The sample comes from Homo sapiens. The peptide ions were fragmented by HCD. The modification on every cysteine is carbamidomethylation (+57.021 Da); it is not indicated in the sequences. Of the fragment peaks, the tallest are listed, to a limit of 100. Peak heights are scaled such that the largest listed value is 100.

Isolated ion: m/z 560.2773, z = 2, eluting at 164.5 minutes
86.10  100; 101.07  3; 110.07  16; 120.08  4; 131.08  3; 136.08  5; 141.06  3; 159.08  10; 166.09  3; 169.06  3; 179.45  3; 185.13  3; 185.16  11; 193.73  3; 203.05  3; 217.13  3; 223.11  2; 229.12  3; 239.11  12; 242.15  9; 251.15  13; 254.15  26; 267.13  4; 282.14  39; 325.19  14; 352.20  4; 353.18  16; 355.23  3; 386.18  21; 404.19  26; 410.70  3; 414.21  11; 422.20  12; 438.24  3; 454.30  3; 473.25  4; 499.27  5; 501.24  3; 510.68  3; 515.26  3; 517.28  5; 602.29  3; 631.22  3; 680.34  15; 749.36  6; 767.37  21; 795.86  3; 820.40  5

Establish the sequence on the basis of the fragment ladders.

The uncharged mass of the precursor at m/z 560.2773 (2+) is 1118.540 Da.

y series (read from the C-terminus; start 19.018, water plus a proton):
y1 166.09: +147.07 = F
y2 267.13: +101.04 = T
y3 404.19: +137.06 = H
y4 517.28: +113.09 = L/I
y5 680.34: +163.06 = Y
y6 767.37: +87.03 = S
Remaining mass between the last y ion and MH+: 352.18 = a stretch of undetermined residues

b series from the N-terminal end, starting value H+ (1.007):
b(n) 169.06: +168.05 = a stretch of undetermined residues
b(n) 282.14: +113.08 = L/I
b(n) 353.18: +71.04 = A

Together the steps give [gap 168.05]LASYLHTF, with each open stretch written as its mass. Read L as L or I.

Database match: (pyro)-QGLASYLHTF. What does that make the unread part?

- (pyro)-QG: calculated 168.053, observed 168.05
Whole peptide: calculated 1118.540 Da, measured 1118.540.

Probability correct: 99%
Ion assignments:
y1 166.09
y2 267.13
y3 404.19
y4 517.28
y5 680.34
y6 767.37
b2 169.06
b3 282.14
b4 353.18
y3-H2O 386.18
y4-H2O 499.27
y6-H2O 749.36
y7-H2O 820.40
y7-H2O 2+ 410.70
b5-H2O 422.20
a2 141.06
a3 254.15
a4 325.19
int AS-CO 131.08
int AS 159.08
int LA 185.13
int HT 239.11
int GLA 242.15
int LH 251.15
int LHT 352.20
int YLH 414.21
int SYLH 501.24
int YLHT 515.26
Imm-L/I 86.10
Imm-Q 101.07
Imm-H 110.07
Imm-F 120.08
Imm-Y 136.08